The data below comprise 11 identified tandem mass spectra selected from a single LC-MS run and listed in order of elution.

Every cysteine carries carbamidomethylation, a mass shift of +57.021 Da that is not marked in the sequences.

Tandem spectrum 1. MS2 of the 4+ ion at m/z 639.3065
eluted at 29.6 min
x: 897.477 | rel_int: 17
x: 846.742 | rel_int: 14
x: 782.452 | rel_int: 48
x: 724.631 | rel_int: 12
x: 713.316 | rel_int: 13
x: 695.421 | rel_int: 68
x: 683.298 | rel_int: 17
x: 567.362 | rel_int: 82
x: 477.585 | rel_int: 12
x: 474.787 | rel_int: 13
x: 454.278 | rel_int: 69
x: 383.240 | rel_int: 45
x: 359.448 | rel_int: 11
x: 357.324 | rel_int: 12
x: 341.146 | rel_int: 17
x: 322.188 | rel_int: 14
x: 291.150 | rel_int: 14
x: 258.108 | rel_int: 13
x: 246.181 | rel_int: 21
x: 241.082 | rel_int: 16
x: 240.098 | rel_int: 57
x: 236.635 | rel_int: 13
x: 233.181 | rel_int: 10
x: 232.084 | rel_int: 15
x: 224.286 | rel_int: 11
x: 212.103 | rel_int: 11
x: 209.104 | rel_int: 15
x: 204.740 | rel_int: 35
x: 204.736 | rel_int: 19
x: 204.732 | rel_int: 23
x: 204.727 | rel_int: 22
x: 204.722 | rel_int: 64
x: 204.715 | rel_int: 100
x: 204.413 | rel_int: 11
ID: EQGKEEEKPQDGQSSDSGALAHVK [high]
Molecular formula: C104H168N32O43
Measured neutral mass: 2553.197 Da
Fragment matches:
  209.104 internal-AH
  240.098 b2-H2O
  241.082 b2-NH3
  246.181 y2
  258.108 b2
  322.188 internal-LAH
  341.146 internal-PQD
  383.240 y3
  454.278 y4
  567.362 y5
  683.298 b6-H2O
  695.421 y7
  782.452 y8
  897.477 y9

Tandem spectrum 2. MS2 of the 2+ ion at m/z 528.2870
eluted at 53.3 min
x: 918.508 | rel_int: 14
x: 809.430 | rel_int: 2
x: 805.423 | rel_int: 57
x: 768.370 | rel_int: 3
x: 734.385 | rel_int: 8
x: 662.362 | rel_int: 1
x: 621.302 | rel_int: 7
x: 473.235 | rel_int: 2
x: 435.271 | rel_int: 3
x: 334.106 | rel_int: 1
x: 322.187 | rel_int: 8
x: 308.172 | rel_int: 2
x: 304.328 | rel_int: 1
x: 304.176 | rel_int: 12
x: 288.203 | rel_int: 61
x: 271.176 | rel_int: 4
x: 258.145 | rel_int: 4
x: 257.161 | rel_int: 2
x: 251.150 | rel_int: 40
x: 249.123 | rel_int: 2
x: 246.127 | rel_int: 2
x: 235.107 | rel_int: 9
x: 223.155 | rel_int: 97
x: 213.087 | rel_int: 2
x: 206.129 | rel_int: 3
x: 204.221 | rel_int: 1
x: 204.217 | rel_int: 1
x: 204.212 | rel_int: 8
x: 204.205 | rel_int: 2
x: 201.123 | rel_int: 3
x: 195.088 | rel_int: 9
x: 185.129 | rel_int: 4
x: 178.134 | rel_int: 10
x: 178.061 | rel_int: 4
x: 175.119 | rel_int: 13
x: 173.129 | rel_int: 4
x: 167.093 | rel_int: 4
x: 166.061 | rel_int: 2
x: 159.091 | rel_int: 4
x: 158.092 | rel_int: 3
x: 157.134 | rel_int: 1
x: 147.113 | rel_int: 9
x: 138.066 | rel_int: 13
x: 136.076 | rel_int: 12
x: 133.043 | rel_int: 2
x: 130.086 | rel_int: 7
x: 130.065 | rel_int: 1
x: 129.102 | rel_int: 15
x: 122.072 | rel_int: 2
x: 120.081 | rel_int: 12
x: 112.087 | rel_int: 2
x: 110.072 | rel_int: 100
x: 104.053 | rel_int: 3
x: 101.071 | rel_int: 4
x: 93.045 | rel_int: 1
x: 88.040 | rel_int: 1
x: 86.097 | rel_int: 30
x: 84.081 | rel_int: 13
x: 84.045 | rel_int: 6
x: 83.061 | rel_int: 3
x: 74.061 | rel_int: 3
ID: HIAIMSDLR [very high]
Molecular formula: C45H78N14O13S
Measured neutral mass: 1054.559 Da
Fragment matches:
  86.097 imm. L/I
  88.040 imm. D
  104.053 imm. M
  110.072 imm. H
  112.087 imm. R-NH3
  157.134 internal-IA-CO
  158.092 y1-NH3
  175.119 y1
  185.129 internal-IA
  223.155 a2
  251.150 b2
  271.176 y2-NH3
  288.203 y2
  304.176 b3-H2O
  322.187 b3
  334.106 internal-MSD
  435.271 b4
  473.235 y4-NH3
  621.302 y5
  734.385 y6
  768.370 b7
  805.423 y7
  918.508 y8

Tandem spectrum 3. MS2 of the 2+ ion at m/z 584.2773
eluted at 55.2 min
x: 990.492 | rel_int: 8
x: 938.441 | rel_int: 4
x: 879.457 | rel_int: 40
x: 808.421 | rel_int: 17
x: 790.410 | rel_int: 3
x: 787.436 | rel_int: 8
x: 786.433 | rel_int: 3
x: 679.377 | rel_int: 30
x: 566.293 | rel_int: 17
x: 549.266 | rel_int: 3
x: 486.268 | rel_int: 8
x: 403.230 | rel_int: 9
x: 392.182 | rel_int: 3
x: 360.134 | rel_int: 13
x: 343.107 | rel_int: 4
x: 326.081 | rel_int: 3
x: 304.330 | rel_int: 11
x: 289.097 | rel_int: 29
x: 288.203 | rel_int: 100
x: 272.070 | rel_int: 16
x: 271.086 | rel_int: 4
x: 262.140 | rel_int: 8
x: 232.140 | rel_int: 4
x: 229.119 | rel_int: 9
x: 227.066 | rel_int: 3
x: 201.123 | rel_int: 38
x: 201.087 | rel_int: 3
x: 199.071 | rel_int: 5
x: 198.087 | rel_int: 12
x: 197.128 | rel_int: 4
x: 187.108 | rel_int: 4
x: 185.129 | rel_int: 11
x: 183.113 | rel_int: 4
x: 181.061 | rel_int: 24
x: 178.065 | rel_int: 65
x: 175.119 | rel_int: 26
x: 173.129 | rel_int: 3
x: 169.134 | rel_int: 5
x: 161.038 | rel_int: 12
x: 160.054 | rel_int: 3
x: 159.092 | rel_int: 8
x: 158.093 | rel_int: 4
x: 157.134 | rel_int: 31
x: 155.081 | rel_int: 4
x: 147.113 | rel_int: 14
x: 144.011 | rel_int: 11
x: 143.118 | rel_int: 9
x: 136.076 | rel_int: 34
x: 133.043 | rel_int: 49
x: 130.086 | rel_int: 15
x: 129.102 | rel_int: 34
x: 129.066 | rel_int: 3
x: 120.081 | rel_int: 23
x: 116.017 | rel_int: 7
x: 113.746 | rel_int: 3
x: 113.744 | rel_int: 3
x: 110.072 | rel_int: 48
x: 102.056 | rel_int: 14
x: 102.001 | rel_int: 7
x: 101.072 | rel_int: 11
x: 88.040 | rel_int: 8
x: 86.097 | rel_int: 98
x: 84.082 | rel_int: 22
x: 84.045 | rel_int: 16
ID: CQAELYDLR [very high]
Molecular formula: C49H78N14O17S
Measured neutral mass: 1166.540 Da
Fragment matches:
  84.045 imm. E-H2O
  86.097 imm. L/I
  88.040 imm. D
  101.072 imm. Q
  102.056 imm. E
  133.043 a1
  136.076 imm. Y
  158.093 y1-NH3
  175.119 y1
  201.087 internal-AE
  201.123 internal-DL-CO
  229.119 internal-DL
  271.086 b2-H2O
  272.070 b2-NH3
  288.203 y2
  289.097 b2
  343.107 b3-NH3
  360.134 b3
  392.182 internal-LYD
  403.230 y3
  549.266 y4-NH3
  566.293 y4
  679.377 y5
  790.410 y6-H2O
  808.421 y6
  879.457 y7
  990.492 y8-NH3

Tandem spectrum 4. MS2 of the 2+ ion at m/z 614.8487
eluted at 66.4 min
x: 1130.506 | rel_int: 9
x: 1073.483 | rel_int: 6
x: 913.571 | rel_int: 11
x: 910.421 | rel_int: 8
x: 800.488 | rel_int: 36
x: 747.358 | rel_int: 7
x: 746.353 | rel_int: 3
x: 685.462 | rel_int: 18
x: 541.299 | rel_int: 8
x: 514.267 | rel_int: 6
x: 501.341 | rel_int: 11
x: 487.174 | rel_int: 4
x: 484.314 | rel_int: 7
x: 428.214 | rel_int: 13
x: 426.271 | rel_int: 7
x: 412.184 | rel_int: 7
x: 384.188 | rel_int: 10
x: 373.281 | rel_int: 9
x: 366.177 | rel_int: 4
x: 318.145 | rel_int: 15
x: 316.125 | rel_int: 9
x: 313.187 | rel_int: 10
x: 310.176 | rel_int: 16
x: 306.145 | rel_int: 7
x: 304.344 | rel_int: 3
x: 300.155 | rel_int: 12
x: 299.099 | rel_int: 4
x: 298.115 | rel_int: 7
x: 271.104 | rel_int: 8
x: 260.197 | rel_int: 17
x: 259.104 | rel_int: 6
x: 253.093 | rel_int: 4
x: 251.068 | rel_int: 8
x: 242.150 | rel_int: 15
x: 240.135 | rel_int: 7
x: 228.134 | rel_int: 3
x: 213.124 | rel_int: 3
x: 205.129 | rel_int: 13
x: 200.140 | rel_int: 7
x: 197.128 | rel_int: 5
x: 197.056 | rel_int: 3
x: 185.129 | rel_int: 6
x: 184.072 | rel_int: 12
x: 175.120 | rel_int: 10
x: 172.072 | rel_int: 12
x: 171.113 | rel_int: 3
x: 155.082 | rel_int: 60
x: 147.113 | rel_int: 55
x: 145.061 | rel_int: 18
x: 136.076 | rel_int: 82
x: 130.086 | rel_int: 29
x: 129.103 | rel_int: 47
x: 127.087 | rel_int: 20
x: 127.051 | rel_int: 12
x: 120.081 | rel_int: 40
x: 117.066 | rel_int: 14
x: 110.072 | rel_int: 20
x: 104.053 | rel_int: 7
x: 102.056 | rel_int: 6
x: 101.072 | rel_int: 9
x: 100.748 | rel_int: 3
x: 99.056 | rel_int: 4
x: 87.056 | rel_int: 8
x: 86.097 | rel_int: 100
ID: GSGNLDAIQIIK [very high]
Molecular formula: C53H93N15O18
Measured neutral mass: 1227.683 Da
Fragment matches:
  86.097 imm. L/I
  87.056 imm. N
  101.072 imm. Q
  117.066 a2
  127.051 b2-H2O
  129.103 y1-H2O
  130.086 y1-NH3
  145.061 b2
  147.113 y1
  184.072 b3-H2O
  259.104 internal-SGN
  260.197 y2
  298.115 b4-H2O
  299.099 b4-NH3
  300.155 internal-LDA
  313.187 internal-AIQ
  316.125 b4
  373.281 y3
  412.184 b5-NH3
  426.271 internal-AIQI
  428.214 internal-DAIQ
  484.314 y4-NH3
  501.341 y4
  685.462 y6
  800.488 y7
  913.571 y8

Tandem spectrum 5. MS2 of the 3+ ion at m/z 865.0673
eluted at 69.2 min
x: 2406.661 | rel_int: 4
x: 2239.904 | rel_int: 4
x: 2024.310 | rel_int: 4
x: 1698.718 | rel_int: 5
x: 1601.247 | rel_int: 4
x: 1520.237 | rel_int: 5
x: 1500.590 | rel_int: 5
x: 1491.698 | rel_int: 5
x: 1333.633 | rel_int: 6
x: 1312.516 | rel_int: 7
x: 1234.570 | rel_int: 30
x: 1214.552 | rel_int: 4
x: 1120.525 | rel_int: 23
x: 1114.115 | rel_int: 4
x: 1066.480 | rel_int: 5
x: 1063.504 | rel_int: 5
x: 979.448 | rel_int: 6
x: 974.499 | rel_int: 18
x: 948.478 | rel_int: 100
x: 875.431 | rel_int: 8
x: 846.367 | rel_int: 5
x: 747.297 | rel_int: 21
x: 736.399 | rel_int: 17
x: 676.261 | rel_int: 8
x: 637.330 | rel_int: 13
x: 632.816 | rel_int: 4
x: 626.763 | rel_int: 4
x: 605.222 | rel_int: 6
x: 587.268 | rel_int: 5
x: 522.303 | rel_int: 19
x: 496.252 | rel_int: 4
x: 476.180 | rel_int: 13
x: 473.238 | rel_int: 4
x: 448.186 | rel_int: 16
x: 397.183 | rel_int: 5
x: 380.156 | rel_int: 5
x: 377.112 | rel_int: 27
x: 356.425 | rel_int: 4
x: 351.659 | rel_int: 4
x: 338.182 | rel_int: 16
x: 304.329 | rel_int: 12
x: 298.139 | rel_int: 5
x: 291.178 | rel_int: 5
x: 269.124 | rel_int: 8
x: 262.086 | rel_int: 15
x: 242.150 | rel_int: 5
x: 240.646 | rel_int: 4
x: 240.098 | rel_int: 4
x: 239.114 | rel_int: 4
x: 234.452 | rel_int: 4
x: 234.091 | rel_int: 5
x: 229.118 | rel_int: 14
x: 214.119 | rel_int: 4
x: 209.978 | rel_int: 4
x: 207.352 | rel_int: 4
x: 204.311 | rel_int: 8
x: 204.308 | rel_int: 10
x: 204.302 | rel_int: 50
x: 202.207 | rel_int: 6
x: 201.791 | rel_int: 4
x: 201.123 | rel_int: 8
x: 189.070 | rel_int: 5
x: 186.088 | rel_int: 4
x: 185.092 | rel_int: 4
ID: CTDVEAAVQQGTVNGDPDVDAIYR [very high]
Molecular formula: C107H169N31O42S
Measured neutral mass: 2592.180 Da
Fragment matches:
  186.088 internal-QG
  201.123 internal-TV
  214.119 internal-VN
  229.118 internal-VE
  234.091 a2
  242.150 internal-AAV
  262.086 b2
  338.182 y2
  377.112 b3
  448.186 a4
  476.180 b4
  522.303 y4
  605.222 b5
  637.330 y5
  676.261 b6
  736.399 y6
  747.297 b7
  846.367 b8
  948.478 y8
  1063.504 y9
  1120.525 y10
  1234.570 y11
  1333.633 y12
  1491.698 y14

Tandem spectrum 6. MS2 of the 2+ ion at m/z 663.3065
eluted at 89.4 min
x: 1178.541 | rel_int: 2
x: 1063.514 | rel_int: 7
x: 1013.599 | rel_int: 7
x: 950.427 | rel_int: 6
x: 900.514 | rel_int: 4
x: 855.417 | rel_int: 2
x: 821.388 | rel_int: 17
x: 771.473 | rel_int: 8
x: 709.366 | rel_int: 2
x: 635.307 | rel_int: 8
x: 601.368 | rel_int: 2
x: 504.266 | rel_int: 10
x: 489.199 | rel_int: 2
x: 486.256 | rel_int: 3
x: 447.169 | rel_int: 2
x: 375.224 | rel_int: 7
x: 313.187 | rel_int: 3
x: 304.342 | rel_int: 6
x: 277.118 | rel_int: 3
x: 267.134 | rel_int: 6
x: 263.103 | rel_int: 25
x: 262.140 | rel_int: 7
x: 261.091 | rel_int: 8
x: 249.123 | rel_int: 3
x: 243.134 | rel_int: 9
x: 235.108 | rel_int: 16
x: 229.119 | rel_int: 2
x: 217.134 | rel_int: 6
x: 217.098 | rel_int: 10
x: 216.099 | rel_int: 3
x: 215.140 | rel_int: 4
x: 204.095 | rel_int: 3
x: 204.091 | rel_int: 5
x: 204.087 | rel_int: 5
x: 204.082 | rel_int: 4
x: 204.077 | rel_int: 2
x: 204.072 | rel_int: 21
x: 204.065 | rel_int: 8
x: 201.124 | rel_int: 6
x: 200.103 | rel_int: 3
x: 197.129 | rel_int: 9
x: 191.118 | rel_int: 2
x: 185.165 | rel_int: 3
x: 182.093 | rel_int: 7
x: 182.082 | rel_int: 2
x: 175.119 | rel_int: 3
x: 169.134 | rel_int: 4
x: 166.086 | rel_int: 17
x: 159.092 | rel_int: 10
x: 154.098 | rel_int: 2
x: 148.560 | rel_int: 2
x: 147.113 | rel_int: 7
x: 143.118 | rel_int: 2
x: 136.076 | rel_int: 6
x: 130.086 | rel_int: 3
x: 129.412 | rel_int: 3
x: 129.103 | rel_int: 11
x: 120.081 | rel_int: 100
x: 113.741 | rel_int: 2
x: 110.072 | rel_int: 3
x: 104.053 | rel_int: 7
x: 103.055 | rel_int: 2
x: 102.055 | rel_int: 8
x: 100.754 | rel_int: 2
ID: FDIEWMELDK [very high]
Molecular formula: C61H88N12O19S
Measured neutral mass: 1324.598 Da
Fragment matches:
  102.055 imm. E
  104.053 imm. M
  120.081 imm. F
  129.103 y1-H2O
  130.086 y1-NH3
  147.113 y1
  159.092 imm. W
  201.124 internal-DI-CO
  215.140 internal-IE-CO
  229.119 internal-DI
  235.108 a2
  243.134 internal-IE
  261.091 internal-ME
  262.140 y2
  263.103 b2
  375.224 y3
  447.169 internal-EWM
  486.256 y4-H2O
  489.199 internal-MELD
  504.266 y4
  635.307 y5
  821.388 y6
  950.427 y7
  1063.514 y8
  1178.541 y9
Probably mixed in: QAILEGLAIELR [z=2] - y1 175.119, b2 200.103, b3 313.187, y5 601.368, y7 771.473, y8 900.514, y9 1013.599

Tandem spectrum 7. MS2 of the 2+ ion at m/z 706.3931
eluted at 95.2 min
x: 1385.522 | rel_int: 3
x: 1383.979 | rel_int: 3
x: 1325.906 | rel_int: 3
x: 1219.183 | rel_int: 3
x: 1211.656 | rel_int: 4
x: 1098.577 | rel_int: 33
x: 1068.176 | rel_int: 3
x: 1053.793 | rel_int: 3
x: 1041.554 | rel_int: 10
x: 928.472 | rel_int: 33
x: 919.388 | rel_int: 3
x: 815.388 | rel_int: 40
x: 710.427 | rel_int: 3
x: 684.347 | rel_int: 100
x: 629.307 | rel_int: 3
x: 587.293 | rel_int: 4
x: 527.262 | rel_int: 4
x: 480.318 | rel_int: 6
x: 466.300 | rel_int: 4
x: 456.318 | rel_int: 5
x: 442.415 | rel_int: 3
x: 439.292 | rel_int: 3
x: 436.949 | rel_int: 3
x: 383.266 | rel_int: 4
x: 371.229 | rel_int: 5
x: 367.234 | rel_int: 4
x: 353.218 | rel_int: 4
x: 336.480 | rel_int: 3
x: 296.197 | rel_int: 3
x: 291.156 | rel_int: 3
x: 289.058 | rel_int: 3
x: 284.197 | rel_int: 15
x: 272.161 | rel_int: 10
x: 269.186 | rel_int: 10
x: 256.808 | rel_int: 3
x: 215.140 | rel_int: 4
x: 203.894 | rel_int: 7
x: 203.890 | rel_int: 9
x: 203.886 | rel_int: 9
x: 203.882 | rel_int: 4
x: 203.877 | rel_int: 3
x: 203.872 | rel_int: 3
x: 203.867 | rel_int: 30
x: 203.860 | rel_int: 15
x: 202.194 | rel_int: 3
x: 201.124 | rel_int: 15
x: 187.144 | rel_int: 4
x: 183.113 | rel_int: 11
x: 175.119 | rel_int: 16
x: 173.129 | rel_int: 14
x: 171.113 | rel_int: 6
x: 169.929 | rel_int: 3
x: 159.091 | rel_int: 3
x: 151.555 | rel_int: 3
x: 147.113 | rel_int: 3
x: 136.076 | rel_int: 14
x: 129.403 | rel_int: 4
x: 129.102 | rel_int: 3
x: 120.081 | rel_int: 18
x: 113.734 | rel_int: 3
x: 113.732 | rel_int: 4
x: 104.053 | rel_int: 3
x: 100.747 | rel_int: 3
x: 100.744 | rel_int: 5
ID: VTIGLLMPPWER [very high]
Molecular formula: C66H106N16O16S
Measured neutral mass: 1410.772 Da
Fragment matches:
  104.053 imm. M
  159.091 imm. W
  171.113 internal-IG
  173.129 a2
  175.119 y1
  183.113 b2-H2O
  187.144 internal-TI-CO
  201.124 b2
  215.140 internal-TI
  272.161 internal-TIG
  284.197 internal-IGL
  296.197 b3-H2O
  353.218 b4-H2O
  371.229 b4
  466.300 b5-H2O
  587.293 y4
  684.347 y5
  710.427 b7-H2O
  815.388 y6
  928.472 y7
  1041.554 y8
  1098.577 y9
  1211.656 y10

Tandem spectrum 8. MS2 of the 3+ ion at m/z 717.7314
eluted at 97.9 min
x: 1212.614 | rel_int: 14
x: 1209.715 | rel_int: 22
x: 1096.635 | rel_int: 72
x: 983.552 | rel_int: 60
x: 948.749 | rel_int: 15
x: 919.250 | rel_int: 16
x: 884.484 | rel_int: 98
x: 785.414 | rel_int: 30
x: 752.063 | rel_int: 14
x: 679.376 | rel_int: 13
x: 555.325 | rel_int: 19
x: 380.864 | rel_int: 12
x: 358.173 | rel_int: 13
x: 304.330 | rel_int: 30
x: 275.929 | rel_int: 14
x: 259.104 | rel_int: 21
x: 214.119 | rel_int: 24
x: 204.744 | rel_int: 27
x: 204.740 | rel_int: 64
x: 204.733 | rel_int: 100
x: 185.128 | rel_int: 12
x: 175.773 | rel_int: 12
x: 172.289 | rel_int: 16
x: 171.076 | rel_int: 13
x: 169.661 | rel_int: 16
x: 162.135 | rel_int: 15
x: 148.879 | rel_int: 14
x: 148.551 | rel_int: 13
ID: GGVGSGGATLNALLVVTEHLSAK [high]
Molecular formula: C93H159N27O31
Measured neutral mass: 2150.172 Da
Fragment matches:
  185.128 internal-AL
  214.119 b3
  259.104 internal-GSGG
  358.173 b5
  555.325 y5
  785.414 y7
  884.484 y8
  983.552 y9
  1096.635 y10
  1209.715 y11

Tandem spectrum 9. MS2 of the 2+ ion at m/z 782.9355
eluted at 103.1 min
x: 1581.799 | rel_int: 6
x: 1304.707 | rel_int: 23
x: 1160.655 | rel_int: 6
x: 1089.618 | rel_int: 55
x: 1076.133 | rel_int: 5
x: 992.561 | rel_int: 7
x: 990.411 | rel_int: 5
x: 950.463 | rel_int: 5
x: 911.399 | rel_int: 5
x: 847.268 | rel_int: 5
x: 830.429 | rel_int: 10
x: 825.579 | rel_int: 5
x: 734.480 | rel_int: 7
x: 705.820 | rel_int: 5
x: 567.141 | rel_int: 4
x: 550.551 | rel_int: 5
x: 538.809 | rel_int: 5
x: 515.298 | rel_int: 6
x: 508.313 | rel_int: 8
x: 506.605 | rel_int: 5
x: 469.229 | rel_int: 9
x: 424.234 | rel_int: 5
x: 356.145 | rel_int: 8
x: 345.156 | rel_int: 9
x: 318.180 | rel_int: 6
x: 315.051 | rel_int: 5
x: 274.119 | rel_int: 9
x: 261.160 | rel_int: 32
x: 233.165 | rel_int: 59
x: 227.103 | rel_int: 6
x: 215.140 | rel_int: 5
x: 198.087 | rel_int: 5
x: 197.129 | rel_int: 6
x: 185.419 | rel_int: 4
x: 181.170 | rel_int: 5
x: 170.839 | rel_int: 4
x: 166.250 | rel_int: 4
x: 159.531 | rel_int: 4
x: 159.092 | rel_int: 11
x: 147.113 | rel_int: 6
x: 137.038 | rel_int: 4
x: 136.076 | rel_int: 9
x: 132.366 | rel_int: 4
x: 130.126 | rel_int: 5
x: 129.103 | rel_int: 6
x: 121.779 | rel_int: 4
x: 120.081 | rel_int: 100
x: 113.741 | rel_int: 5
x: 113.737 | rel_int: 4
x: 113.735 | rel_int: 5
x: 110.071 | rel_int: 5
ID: LFGSAPEEIITFLK [very high]
Molecular formula: C75H117N15O21
Measured neutral mass: 1563.856 Da
Fragment matches:
  120.081 imm. F
  129.103 y1-H2O
  147.113 y1
  197.129 internal-IT-H2O
  215.140 internal-IT
  227.103 internal-PE
  233.165 a2
  261.160 b2
  318.180 b3
  356.145 internal-PEE
  469.229 internal-PEEI
  508.313 y4
  734.480 y6
  992.561 y8
  1089.618 y9
  1160.655 y10
  1304.707 y12

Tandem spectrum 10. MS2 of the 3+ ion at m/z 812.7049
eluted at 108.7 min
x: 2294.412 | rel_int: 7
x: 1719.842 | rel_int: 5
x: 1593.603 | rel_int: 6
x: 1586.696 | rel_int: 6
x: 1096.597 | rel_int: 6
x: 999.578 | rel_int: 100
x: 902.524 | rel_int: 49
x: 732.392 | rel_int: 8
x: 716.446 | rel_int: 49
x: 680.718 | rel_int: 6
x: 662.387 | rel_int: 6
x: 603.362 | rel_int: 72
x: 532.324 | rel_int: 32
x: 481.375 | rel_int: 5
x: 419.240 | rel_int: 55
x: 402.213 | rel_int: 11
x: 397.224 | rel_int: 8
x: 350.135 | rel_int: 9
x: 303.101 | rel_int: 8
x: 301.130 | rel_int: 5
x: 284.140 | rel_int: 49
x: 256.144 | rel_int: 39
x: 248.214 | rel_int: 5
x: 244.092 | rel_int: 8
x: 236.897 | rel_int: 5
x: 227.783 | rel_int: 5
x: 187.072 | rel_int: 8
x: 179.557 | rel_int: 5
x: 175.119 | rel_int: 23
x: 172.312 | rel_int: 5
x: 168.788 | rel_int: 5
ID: NEGEYNSYYGEMPWLALPFR [high]
Molecular formula: C113H154N26O33S
Measured neutral mass: 2435.093 Da
Fragment matches:
  175.119 y1
  187.072 internal-EG
  244.092 b2
  256.144 internal-PW-CO
  284.140 internal-PW
  350.135 internal-GEY
  397.224 internal-PWL
  402.213 y3-NH3
  419.240 y3
  532.324 y4
  603.362 y5
  716.446 y6
  902.524 y7
  999.578 y8

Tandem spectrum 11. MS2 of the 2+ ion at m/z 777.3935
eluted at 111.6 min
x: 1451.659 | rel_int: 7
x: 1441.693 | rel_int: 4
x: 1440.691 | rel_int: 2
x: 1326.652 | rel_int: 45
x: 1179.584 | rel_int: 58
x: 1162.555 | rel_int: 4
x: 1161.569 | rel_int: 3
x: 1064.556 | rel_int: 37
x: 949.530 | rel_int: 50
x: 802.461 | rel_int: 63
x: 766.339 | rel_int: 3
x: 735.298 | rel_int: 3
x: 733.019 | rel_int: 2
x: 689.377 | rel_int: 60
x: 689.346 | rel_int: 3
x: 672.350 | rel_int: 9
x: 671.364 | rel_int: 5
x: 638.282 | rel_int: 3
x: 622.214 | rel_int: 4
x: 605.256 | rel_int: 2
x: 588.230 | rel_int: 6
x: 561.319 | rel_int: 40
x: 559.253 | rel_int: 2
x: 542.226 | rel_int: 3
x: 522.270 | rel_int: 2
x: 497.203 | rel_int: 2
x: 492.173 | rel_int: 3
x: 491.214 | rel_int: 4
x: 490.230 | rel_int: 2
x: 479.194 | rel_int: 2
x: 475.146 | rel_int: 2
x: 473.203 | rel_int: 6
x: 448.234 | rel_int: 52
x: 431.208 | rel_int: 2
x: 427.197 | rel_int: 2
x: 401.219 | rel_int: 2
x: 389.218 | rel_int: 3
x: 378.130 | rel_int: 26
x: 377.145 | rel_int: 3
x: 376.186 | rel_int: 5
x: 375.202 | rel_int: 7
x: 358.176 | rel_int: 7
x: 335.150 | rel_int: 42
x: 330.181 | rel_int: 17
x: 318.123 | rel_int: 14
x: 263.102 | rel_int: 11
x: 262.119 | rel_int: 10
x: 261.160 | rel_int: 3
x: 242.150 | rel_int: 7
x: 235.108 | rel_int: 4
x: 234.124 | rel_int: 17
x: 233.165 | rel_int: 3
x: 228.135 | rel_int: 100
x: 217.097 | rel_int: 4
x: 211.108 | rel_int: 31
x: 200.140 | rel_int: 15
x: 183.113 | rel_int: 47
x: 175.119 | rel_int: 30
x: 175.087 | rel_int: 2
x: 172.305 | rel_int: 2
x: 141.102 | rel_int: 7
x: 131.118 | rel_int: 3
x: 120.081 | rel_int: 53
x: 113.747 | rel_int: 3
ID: LNFDDFLQIICR [very high]
Molecular formula: C70H108N18O20S
Measured neutral mass: 1552.772 Da
Fragment matches:
  120.081 imm. F
  175.119 y1
  200.140 a2
  211.108 b2-NH3
  228.135 b2
  233.165 internal-FL-CO
  234.124 internal-NF-CO
  235.108 internal-FD-CO
  242.150 internal-LQ
  261.160 internal-FL
  262.119 internal-NF
  263.102 internal-FD
  318.123 y2-NH3
  335.150 y2
  358.176 b3-NH3
  375.202 b3
  376.186 internal-DFL
  377.145 internal-NFD
  378.130 internal-FDD
  389.218 internal-FLQ
  431.208 y3-NH3
  448.234 y3
  473.203 b4-NH3
  490.230 b4
  491.214 internal-DDFL
  492.173 internal-NFDD
  561.319 y4
  588.230 b5-NH3
  605.256 b5
  672.350 y5-NH3
  689.377 y5
  735.298 b6-NH3
  802.461 y6
  949.530 y7
  1064.556 y8
  1161.569 y9-H2O
  1162.555 y9-NH3
  1179.584 y9
  1326.652 y10
  1440.691 y11
  1441.693 y11 isotope

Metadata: Proteins were proteolysed with trypsin. Acquisition was done on Q Exactive.